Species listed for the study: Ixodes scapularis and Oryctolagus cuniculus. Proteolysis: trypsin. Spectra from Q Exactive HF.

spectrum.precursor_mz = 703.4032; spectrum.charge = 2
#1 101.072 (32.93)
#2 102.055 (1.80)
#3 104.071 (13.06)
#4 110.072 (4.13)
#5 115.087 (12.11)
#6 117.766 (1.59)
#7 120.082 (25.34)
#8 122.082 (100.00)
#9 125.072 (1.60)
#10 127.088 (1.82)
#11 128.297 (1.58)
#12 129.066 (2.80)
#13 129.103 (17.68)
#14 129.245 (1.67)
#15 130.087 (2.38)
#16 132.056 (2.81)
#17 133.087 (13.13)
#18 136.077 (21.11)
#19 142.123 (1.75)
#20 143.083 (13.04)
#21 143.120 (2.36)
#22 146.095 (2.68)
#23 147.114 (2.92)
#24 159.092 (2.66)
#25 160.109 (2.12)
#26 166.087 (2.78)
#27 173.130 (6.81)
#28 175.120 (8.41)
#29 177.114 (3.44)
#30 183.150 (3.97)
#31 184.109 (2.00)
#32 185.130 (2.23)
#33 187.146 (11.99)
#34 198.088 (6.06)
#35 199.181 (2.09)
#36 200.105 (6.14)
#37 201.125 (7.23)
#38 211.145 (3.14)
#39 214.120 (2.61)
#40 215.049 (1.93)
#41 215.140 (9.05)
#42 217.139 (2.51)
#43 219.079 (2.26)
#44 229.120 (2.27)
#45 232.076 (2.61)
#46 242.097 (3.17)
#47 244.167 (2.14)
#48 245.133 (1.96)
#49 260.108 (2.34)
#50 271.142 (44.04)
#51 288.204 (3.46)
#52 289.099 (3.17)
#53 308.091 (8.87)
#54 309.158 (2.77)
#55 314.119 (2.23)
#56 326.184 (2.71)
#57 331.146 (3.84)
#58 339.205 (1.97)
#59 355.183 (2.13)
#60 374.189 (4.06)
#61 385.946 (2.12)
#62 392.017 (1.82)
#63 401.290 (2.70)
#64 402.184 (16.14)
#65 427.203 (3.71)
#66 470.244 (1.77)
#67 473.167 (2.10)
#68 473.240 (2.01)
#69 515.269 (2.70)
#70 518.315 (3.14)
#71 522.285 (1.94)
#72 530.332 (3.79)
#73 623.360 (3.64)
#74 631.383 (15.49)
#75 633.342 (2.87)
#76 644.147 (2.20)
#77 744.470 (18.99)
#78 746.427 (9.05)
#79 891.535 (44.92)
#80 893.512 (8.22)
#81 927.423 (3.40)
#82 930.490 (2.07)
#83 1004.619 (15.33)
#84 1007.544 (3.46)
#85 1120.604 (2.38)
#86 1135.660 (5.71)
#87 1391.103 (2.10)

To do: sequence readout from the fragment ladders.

Neutral mass 1404.792 Da (precursor m/z 703.4032, 2+).

y ladder (C-terminus first), start = water + proton (19.018):
y1 175.120: +156.102 = R
y2 288.204: +113.084 = L/I
y3 401.290: +113.086 = L/I
y4 530.332: +129.042 = E
y5 631.383: +101.051 = T
y6 744.470: +113.087 = L/I
y7 891.535: +147.065 = F
y8 1004.619: +113.084 = L/I
y9 1135.660: +131.041 = M
Last y ion to MH+: 270.14 = a gap that may be N + R (this step gives no order)

b-ion series, N-terminus onward, starting at 1.007 (a proton):
b2 143.083: +142.076 = tentatively A + A
b3 271.142: +128.059 = Q
b4 402.184: +131.042 = M
b5 515.269: +113.085 = L/I

Combined: <142.076>QMLFLTELLR. These steps give only the mass of each gap. Read L as L or I.

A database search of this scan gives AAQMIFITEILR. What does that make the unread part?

142.076 = AA (calculated 142.074)
Peptide mass: 1404.780 Da (calculated).

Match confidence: 0.99
Marked peaks: y1 175.120, y2 288.204, y3 401.290, y4 530.332, y5 631.383, y6 744.470, y7 891.535, y8 1004.619, y9 1135.660, b2 143.083, b3 271.142, b4 402.184, b5 515.269, y10-H2O^2+ 623.360, b2-H2O 125.072, a2 115.087, a4 374.189, internal AQM 331.146, immonium Q 101.072, immonium E 102.055, immonium F 120.082